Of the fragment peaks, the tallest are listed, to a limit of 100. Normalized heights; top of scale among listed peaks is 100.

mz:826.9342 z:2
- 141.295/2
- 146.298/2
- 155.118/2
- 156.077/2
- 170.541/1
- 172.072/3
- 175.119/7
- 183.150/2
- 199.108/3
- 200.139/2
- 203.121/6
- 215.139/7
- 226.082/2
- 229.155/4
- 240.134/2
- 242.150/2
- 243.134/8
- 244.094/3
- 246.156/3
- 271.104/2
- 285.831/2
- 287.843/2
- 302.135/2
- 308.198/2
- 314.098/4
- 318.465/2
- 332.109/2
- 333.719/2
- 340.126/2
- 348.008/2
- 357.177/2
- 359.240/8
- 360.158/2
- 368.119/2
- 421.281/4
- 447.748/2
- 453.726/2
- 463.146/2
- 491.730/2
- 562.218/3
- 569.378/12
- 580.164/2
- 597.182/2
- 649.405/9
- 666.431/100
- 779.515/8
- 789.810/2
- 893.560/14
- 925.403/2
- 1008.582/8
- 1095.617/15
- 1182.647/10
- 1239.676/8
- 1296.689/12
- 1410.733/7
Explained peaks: {"175.119": "y1 +R", "246.156": "y2 +A", "359.240": "y3 +I", "569.378": "y5 +PI", "666.431": "y6 +P", "779.515": "y7 +I", "893.560": "y8 +N", "1008.582": "y9 +D", "1095.617": "y10 +S", "1182.647": "y11 +S", "1239.676": "y12 +G", "1296.689": "y13 +G", "1410.733": "y14 +N", "243.134": "b2 +IE", "357.177": "b3 +N", "649.405": "y6-NH3", "215.139": "a2", "172.072": "internal-NG", "226.082": "internal-EN-H2O", "244.094": "internal-EN", "308.198": "internal-IPP", "421.281": "internal-IPPI"}
First choice: IENGGSSDNIPPIIAR, probability 0.99
Modifications: none
Molecular formula: C70H117N21O25
Monoisotopic mass: 1651.8529 Da
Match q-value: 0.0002
Protein match: Torsin-1B (CELE_T09B4.2, O02163)
Organism: Caenorhabditis elegans
Neutral mass: 1651.854 Da

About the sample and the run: Organism of origin: Caenorhabditis elegans. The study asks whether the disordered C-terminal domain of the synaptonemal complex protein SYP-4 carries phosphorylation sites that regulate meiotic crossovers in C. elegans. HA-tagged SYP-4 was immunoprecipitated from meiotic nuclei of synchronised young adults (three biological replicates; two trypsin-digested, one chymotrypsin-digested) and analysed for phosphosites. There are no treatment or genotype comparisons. Recorded for this sample: strain: syp-4::ha(ie29); gfp::cosa-1(meIs8); genotype: HA-tagged SYP-4, GFP-tagged COSA-1; material: meiotic nuclei from germline; time: young adult (48 hours after L1); medium: peptone-enriched nematode growth medium with E. coli OP50; treatment: bait: anti-HA antibody (SYP-4::HA); extract: anti-HA immunoprecipitation, in-gel digestion. Proteolysis: chymotrypsin.